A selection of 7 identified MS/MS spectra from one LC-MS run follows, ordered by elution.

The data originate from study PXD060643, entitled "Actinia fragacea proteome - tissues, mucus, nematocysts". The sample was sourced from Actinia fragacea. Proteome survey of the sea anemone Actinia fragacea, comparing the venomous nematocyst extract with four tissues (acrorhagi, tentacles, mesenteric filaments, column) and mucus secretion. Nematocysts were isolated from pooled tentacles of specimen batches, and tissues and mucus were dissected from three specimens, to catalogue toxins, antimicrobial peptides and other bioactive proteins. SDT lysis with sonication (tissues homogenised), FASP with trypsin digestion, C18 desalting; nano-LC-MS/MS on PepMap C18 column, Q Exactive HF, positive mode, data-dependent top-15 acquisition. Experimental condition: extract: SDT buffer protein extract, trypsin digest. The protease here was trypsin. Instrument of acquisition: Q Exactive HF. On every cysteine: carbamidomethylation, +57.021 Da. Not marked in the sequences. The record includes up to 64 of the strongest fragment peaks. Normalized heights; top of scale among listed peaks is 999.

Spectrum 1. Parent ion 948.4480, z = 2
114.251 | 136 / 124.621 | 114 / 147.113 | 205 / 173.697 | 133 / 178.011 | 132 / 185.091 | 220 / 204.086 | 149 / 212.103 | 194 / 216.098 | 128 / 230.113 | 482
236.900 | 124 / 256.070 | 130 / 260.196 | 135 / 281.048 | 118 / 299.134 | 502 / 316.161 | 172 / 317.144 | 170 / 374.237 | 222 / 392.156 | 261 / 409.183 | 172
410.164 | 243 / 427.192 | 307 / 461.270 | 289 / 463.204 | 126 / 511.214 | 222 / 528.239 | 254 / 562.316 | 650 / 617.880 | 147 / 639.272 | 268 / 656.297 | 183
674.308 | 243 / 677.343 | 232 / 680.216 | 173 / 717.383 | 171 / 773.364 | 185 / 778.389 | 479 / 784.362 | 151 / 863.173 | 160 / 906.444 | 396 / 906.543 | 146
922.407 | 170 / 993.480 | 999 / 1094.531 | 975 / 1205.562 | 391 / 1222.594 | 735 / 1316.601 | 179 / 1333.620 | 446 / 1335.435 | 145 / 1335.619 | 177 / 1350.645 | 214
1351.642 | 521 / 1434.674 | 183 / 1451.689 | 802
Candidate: GGTTQTQQTSQTDTSNIK
Confidence: 99%
Other candidates: none
Assigned peaks: y1+ = 147.113 | y2+ = 260.196 | y3+ = 374.237 | y4+ = 461.270 | y5+ = 562.316 | y6+ = 677.343 | y7+ = 778.389 | y8+ = 906.444 | y9+ = 993.480 | y10+ = 1094.531 | y11+ = 1222.594 | y12+ = 1350.645 | y13+ = 1451.689 | b3+ = 216.098 | b4+ = 317.144 | b7+ = 674.308 | y11-NH3+ = 1205.562 | y12-NH3+ = 1333.620 | y13-NH3+ = 1434.674 | b4-H2O+ = 299.134 | b5-H2O+ = 427.192 | b6-H2O+ = 528.239 | b7-H2O+ = 656.297 | b8-H2O+ = 784.362 | int. TQ-H2O = 212.103 | int. TQ = 230.113

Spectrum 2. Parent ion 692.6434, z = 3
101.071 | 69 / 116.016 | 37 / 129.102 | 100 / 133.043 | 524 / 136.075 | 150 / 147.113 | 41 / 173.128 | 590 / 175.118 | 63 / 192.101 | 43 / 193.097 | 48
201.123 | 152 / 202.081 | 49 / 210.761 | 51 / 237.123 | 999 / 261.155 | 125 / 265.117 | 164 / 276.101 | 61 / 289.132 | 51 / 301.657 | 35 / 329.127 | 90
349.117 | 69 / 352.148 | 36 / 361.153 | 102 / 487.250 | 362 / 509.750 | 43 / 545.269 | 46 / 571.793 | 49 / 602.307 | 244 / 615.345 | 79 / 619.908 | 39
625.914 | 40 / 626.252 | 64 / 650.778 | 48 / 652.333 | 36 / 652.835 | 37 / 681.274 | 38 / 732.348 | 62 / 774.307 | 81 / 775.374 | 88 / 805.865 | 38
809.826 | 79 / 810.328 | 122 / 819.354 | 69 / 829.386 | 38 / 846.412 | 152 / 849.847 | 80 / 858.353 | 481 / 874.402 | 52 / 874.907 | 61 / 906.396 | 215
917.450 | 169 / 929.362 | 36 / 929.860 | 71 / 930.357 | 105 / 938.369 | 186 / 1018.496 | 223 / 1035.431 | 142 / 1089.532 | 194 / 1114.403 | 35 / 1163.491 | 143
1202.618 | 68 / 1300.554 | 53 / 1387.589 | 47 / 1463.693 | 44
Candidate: TYGNM[Oxidation]CTLTTAACKPENK
Confidence: 99%
Other candidates: none
Assigned peaks: y1+ = 147.113 | y2+ = 261.155 | y4+ = 487.250 | y5+ = 615.345 | y6+ = 775.374 | y7+ = 846.412 | y8+ = 917.450 | y9+ = 1018.496 | y9++ = 509.750 | b2+ = 265.117 | y1-H2O+ = 129.102 | y7-NH3+ = 829.386 | a2+ = 237.123 | immonium C(cam) = 133.043 | immonium Y = 136.075

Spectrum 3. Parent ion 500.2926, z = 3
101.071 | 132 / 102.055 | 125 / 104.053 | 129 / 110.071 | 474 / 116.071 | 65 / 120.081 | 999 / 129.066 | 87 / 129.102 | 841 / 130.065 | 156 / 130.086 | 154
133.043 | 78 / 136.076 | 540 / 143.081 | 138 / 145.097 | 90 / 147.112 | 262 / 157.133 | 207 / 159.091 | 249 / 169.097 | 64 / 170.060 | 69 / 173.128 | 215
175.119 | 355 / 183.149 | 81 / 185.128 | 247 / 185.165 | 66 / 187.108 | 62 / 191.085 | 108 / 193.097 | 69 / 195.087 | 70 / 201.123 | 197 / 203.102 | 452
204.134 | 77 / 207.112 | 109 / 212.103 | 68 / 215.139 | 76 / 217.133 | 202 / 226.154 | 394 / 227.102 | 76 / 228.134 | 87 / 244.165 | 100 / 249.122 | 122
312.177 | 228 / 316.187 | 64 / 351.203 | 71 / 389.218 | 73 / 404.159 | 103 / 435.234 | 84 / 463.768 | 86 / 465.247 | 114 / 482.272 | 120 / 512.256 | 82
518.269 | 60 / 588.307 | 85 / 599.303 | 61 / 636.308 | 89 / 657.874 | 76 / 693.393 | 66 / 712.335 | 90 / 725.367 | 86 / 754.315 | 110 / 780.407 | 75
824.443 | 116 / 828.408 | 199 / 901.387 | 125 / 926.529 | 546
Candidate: IAYPKPGTSNPLIK
Confidence: 90%
Other candidates: none
Assigned peaks: y1+ = 147.112 | y9+ = 926.529 | y9++ = 463.768 | y12++ = 657.874 | y13++ = 693.393 | b2+ = 185.128 | y1-H2O+ = 129.102 | y1-NH3+ = 130.086 | a2+ = 157.133 | int. YPK = 389.218 | immonium Y = 136.076

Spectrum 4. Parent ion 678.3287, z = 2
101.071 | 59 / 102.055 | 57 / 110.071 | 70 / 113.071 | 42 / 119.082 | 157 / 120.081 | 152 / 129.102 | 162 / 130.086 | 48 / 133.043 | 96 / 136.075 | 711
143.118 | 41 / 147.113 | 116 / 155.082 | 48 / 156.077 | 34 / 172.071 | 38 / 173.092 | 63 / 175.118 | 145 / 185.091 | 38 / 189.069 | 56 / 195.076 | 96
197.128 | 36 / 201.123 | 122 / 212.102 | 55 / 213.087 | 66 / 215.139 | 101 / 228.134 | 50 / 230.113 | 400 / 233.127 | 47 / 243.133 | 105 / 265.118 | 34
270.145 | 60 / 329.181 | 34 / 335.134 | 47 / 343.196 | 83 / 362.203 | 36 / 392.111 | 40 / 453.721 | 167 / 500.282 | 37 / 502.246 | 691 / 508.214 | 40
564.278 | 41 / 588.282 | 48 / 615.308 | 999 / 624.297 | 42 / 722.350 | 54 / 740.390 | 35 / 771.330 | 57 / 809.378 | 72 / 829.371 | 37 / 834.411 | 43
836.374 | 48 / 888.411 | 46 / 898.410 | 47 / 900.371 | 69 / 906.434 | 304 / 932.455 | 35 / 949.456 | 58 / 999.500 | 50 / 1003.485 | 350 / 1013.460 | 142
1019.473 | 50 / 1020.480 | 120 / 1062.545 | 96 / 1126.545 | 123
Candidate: TQILEM[Oxidation]FDTNK
Confidence: 99%
Other candidates: none
Assigned peaks: y1+ = 147.113 | y3+ = 362.203 | y5+ = 624.297 | y6+ = 771.330 | y7+ = 900.371 | y8+ = 1013.460 | y9+ = 1126.545 | b2+ = 230.113 | b3+ = 343.196 | y1-H2O+ = 129.102 | y1-NH3+ = 130.086 | y7-CH4SO+ = 836.374 | y8-CH4SO+ = 949.456 | y9-CH4SO+ = 1062.545 | b2-H2O+ = 212.102 | b2-NH3+ = 213.087 | immonium Q = 101.071 | immonium E = 102.055 | immonium F = 120.081

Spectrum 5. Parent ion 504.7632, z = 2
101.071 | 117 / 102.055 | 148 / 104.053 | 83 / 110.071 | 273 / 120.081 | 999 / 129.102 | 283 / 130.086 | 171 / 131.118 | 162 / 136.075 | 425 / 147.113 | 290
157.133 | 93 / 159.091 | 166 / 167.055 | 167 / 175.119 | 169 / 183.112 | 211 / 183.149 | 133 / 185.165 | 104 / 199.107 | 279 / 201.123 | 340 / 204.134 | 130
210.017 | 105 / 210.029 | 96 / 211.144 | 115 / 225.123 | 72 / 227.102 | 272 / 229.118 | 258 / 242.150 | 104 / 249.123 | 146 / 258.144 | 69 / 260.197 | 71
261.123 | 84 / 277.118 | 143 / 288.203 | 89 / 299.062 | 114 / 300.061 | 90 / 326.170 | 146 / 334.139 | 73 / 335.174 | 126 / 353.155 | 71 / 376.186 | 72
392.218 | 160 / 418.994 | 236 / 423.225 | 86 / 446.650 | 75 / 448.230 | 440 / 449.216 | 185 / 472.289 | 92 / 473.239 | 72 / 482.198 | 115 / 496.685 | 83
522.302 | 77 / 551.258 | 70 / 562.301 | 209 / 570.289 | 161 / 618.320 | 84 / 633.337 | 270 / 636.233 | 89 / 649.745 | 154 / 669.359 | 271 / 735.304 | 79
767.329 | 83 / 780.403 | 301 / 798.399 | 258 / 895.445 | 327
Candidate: LDFALNMGK
Confidence: 99%
Other candidates: none
Assigned peaks: y1+ = 147.113 | y2+ = 204.134 | y3+ = 335.174 | y4+ = 449.216 | y5+ = 562.301 | y6+ = 633.337 | y7+ = 780.403 | b2+ = 229.118 | b3+ = 376.186 | y1-H2O+ = 129.102 | y1-NH3+ = 130.086 | a2+ = 201.123 | int. DFA = 334.139 | immonium M = 104.053 | immonium F = 120.081

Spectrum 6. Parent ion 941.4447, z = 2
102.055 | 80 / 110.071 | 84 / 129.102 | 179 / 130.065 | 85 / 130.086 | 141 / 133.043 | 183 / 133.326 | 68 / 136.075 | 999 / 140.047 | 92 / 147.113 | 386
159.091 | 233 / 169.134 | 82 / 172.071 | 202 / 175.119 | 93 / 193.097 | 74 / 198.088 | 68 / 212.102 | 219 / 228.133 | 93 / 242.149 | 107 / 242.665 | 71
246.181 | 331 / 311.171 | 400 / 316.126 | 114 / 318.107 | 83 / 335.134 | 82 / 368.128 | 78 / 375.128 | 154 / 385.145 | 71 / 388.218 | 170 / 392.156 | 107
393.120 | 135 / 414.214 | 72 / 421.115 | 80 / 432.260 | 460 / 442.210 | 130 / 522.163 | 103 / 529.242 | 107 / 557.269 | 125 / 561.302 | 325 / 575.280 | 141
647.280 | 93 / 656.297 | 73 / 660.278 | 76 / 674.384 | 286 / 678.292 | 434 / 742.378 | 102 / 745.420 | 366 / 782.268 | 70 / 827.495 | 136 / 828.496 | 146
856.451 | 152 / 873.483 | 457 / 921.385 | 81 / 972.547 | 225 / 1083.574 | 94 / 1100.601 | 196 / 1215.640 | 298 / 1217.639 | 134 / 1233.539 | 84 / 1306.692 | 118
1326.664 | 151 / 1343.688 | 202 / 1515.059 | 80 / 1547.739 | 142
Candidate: GNYGM[Oxidation]QDQVQALEWVK
Confidence: 99%
Other candidates: none
Assigned peaks: y1+ = 147.113 | y2+ = 246.181 | y3+ = 432.260 | y4+ = 561.302 | y5+ = 674.384 | y6+ = 745.420 | y7+ = 873.483 | y8+ = 972.547 | y9+ = 1100.601 | y10+ = 1215.640 | y11+ = 1343.688 | y13+ = 1547.739 | b2+ = 172.071 | b3+ = 335.134 | b4+ = 392.156 | b7+ = 782.268 | y1-H2O+ = 129.102 | y1-NH3+ = 130.086 | y7-NH3+ = 856.451 | y9-NH3+ = 1083.574 | y11-NH3+ = 1326.664 | b3-NH3+ = 318.107 | b4-NH3+ = 375.128 | b5-NH3+ = 522.163 | int. QV = 228.133 | int. EW = 316.126 | int. YGM[Oxidation] = 368.128 | immonium E = 102.055 | immonium Y = 136.075 | immonium W = 159.091

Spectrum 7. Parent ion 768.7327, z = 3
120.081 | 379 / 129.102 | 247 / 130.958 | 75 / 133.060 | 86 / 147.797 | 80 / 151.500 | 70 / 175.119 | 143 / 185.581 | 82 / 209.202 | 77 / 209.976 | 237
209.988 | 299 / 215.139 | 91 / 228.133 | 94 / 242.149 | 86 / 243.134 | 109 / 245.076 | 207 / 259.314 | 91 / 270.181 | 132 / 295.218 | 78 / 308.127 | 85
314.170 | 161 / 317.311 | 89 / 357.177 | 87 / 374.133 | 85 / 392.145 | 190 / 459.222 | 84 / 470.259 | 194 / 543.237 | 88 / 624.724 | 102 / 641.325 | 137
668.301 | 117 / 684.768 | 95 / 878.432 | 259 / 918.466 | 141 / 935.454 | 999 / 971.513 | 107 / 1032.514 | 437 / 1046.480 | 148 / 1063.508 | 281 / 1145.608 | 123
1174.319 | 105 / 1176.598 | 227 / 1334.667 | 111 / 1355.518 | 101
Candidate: GVIEAIGTSAASALQGPIQDSYR
Confidence: 90%
Other candidates: none
Assigned peaks: y1+ = 175.119 | y5+ = 668.301 | y7+ = 878.432 | y8+ = 935.454 | y9+ = 1063.508 | y10+ = 1176.598 | y12+ = 1334.667 | b3+ = 270.181 | b5+ = 470.259 | y8-H2O++ = 459.222 | y9-NH3+ = 1046.480 | a2+ = 129.102 | int. IE-CO = 215.139 | int. LQ = 242.149 | int. IE = 243.134 | int. IEA = 314.170 | int. IQD = 357.177